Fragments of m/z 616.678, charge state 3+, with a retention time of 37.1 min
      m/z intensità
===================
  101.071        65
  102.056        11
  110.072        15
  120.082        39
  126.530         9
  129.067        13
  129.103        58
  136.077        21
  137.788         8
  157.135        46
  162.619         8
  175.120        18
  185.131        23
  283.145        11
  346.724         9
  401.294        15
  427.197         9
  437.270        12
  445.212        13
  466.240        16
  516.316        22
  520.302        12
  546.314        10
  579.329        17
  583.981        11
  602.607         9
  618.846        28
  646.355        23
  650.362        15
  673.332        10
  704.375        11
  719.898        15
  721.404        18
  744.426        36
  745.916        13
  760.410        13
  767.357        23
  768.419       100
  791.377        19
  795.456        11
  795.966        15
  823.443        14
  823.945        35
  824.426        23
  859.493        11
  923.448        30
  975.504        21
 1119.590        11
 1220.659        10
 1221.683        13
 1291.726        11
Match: ALQPFAEIEKAAIFGSR
Reliability: high, 99%
Other contenders: nothing close
Chemical formula: C85H134N22O24
Calculated monoisotopic mass: 1846.9941 Da
Share of listed intensity explained: 50%
Backbone bonds with an ion: 11 of 16
Species: Acididesulfobacillus acetoxydans
Peaks accounted for:
175.12,y1
466.24,y4
579.33,y5
650.36,y6
721.40,y7
546.31,y10(2+)
1220.66,y11
1291.73,y12
646.36,y12(2+)
719.90,y13(2+)
768.42,y14(2+)
185.13,b2
704.38,y7-NH3
823.44,y15-H2O(2+)
823.95,y15-NH3(2+)
157.14,a2
445.21,internal PFAE
101.07,immonium Q
102.06,immonium E
120.08,immonium F

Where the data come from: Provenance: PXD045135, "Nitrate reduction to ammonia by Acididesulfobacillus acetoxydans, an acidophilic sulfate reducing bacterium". This one is from Acididesulfobacillus acetoxydans. Conditions of this sample: strain: DSM 29876; material: cells; medium: anoxic basal medium with glycerol and yeast extract; time: mid-exponential phase; treatment: nitrate as electron acceptor (20 mM nitrate). Proteolysis: trypsin. The measurements used Orbitrap Exploris 480 as the mass spectrometer and HCD for fragmentation.